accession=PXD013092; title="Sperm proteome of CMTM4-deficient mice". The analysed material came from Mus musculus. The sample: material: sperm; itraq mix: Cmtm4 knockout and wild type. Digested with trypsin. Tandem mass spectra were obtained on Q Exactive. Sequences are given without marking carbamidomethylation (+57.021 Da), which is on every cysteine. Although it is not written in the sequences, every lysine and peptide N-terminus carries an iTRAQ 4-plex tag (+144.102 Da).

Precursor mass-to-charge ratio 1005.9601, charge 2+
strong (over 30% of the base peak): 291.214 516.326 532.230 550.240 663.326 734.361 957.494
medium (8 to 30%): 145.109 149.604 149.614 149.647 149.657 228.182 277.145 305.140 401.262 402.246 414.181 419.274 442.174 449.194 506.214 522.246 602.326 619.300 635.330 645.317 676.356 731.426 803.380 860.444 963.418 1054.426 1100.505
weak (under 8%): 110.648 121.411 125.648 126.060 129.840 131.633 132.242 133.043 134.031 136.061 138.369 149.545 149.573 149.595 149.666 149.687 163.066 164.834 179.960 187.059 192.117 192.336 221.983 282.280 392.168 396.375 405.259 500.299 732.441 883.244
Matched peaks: y_1 at 291.214, y_2 at 419.274, y_3 at 516.326, y_4 at 676.356, y_6 at 860.444, y_7 at 957.494, b_1 at 305.140, b_2 at 392.168, b_3 at 449.194, b_4 at 550.240, b_5 at 663.326, b_6 at 734.361, b_8 at 1054.426, y_2-H2O at 401.262, y_2-NH3 at 402.246, y_8-NH3 at 1100.505, b_4-H2O at 532.230, b_5-H2O at 645.317, a_1 at 277.145, a_4 at 522.246, a_5 at 635.330, int(CPPS) at 442.174, immonium C(cam) at 133.043, intact tag at 145.109
Proposed peptide: CSGTLACCPPSCPQK
Match confidence: 99%
Competing matches: none close
Modifications: only the fixed ones
Theoretical neutral mass: 2009.9035 Da
Intensity explained: 66%
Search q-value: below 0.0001
Taxon: Mus musculus